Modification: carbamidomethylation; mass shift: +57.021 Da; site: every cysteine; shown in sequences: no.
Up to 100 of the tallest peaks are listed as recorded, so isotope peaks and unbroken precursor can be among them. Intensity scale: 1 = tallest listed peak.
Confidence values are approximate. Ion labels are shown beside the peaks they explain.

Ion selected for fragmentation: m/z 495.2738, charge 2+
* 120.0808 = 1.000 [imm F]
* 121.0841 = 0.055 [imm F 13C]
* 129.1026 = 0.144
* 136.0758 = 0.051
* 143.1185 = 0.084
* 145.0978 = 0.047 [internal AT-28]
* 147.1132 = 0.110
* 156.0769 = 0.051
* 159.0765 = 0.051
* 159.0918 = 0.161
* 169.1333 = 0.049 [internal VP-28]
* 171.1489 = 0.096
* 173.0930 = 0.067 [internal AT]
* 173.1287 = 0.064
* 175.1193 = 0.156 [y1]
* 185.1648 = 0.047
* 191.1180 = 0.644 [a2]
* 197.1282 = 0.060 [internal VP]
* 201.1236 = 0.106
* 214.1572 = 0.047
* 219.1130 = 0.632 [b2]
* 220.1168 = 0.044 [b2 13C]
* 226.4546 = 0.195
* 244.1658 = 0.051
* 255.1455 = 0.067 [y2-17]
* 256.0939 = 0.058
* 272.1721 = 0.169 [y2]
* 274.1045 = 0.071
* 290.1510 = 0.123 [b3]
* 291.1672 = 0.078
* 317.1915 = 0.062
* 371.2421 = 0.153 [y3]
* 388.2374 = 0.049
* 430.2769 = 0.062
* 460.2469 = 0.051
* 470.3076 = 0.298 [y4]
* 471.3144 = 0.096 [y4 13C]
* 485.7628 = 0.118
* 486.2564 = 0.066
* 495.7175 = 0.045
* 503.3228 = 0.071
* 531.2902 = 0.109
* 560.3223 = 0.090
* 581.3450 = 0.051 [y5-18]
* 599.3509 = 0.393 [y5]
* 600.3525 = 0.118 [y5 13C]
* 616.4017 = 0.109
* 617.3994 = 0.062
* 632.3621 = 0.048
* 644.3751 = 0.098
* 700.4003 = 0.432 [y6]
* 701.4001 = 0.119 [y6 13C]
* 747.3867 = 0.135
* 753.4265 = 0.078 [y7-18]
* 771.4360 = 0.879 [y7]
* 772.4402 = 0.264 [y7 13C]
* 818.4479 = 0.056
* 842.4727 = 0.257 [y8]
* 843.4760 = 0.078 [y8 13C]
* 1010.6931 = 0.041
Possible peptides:
1) FAATEVVPR (prob. 99%)
Formula: C45H72N12O13; Mass error: -1.1 ppm; Intensity explained: 70%; Precursor neutral mass: 988.533 Da; Order taken from the database: none
Likely co-fragmented peptide: GDTVLVISGK (2+), giving y1 147.1132; b3 274.1045; y3 291.1672; b5 486.2564; y5 503.3228; y6 616.4017

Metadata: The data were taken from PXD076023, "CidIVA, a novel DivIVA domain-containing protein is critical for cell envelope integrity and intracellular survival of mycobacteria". Recorded for this sample: organism: Mycobacterium smegmatis; material: cell lysate immunoprecipitate; treatment: anti-FLAG pull-down; time: 12 h growth. Enzyme used for proteolysis: trypsin. Recorded with HCD fragmentation (instrument: orbitrap).